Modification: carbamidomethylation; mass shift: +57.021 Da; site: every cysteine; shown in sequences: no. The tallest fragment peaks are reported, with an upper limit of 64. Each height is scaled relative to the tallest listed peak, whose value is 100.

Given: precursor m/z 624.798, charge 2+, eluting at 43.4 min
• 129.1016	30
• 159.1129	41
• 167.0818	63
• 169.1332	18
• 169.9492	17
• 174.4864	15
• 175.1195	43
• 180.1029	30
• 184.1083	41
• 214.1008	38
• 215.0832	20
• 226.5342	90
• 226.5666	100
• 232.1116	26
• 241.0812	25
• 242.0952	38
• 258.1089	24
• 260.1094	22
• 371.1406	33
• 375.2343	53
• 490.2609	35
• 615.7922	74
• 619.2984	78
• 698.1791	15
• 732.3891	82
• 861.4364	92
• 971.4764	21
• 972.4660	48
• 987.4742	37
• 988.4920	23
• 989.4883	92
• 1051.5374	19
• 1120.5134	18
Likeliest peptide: QMQELEDSLR, probability 99%
PTMs: none | Monoisotopic mass: 1247.5816 Da | Intensity explained: 56% | Neutral mass: 1247.581 Da | Order not shown by the fragments: S8-L9
Annotated peaks: 175.1195: y1, 375.2343: y3, 490.2609: y4, 619.2984: y5, 732.3891: y6, 861.4364: y7, 989.4883: y8, 1120.5134: y9, 260.1094: b2, 971.4764: y8-H2O, 972.4660: y8-NH3, 242.0952: b2-H2O, 371.1406: b3-NH3, 232.1116: a2, 615.7922: parent-H2O++, 258.1089: internal-QE

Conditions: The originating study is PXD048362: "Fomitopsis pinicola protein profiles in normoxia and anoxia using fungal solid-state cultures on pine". In terms of species, the sample is from Fomitopsis pinicola. The proteins had been digested by trypsin. Note that the instrument was Orbitrap Exploris 480.